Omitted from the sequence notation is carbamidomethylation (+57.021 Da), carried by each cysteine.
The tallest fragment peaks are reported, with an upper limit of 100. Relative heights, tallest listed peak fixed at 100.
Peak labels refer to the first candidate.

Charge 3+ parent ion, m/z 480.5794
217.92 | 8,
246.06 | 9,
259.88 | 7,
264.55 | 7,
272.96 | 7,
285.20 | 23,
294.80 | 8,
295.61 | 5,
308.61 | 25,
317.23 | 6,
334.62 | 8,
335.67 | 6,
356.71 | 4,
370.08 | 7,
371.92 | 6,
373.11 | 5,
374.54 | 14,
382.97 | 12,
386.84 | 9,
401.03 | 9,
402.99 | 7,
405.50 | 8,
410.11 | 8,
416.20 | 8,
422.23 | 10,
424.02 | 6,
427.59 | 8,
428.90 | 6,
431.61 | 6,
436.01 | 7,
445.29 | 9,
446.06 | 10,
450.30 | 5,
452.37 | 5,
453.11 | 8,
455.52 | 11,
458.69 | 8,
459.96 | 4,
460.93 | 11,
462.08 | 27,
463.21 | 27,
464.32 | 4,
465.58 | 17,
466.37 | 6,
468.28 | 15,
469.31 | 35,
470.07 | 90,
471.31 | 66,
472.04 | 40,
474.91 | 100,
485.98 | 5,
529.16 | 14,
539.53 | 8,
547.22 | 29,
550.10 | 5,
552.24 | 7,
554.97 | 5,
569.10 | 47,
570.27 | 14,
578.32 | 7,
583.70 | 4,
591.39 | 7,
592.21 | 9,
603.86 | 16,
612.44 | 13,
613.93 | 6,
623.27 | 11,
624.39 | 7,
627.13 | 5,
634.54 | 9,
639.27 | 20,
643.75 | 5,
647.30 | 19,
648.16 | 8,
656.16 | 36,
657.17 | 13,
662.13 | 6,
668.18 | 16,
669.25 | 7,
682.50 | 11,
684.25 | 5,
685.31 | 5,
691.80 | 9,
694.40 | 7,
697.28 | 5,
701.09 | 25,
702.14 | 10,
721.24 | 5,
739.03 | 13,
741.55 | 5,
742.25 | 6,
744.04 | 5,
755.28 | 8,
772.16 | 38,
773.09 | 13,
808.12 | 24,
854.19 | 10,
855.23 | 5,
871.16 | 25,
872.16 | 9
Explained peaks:
470.07	y4
569.10	y5
772.16	b7
656.16	y12^2
701.09	b6
871.16	b8
668.18	y6
570.27	y5 iso1
529.16	b10^2
773.09	b7 iso1
382.97	y3
702.14	b6 iso1
872.16	b8 iso1
246.06	y2
334.62	y6^2
405.50	y8^2
436.01	b8^2
370.08	y7^2
669.25	y6 iso1
Plausible peptides:
* KEQDEAAVVSHAR (99%)
Theoretical neutral mass: 1438.7165 Da | Error: -0.1 ppm | Matched intensity: 29% | Cleavages seen: 8 of 12 | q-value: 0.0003 | Protein: acetyl-CoA C-acyltransferase (KP509_09G065900, A0A8T2U218) | Protein's organism: Ceratopteris richardii | Observed mass: 1438.716 Da | Order taken from the database: E2-E5, A12-R13

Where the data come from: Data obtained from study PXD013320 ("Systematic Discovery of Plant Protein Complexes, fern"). Species: Ceratopteris richardii. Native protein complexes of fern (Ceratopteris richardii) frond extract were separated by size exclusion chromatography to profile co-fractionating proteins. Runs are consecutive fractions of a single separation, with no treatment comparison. Recorded for this sample: run type: fraction series; material: frond extract; extract: native extract, size exclusion chromatography. Enzyme: trypsin. Data acquired on Orbitrap Fusion. Fragment m/z values are accurate only to about 0.5.